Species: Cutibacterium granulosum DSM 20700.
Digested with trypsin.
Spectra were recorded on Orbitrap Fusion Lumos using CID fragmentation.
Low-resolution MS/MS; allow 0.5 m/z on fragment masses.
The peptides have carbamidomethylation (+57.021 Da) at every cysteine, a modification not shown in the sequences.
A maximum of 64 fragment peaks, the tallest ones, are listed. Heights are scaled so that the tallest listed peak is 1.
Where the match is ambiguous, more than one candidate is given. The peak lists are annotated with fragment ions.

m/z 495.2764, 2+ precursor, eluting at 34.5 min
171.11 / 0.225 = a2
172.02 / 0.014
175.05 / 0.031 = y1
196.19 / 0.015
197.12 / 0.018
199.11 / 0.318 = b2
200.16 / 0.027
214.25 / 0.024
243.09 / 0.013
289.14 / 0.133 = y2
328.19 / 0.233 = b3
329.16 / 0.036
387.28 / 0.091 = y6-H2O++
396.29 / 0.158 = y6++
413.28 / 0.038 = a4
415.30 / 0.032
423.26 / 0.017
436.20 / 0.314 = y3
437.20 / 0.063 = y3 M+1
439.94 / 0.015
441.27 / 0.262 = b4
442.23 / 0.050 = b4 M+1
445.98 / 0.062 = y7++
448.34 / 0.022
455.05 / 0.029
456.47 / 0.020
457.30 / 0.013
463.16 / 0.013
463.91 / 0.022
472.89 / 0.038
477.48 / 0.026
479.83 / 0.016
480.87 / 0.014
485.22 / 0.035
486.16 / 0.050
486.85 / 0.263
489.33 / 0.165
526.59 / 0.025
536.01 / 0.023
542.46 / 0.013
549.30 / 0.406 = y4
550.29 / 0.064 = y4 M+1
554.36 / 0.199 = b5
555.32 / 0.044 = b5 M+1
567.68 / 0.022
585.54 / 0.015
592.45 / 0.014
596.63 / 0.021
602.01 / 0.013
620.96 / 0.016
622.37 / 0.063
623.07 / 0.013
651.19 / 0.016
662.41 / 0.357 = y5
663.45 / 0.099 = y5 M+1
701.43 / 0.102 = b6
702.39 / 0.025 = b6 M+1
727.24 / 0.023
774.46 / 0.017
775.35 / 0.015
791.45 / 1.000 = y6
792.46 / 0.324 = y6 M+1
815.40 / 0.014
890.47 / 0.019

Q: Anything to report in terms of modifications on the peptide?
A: Yes, the peptide has oxidation on M6.

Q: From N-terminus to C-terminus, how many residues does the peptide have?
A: Residues: 8.

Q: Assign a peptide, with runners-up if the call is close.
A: VVELLM(ox)NR (99%)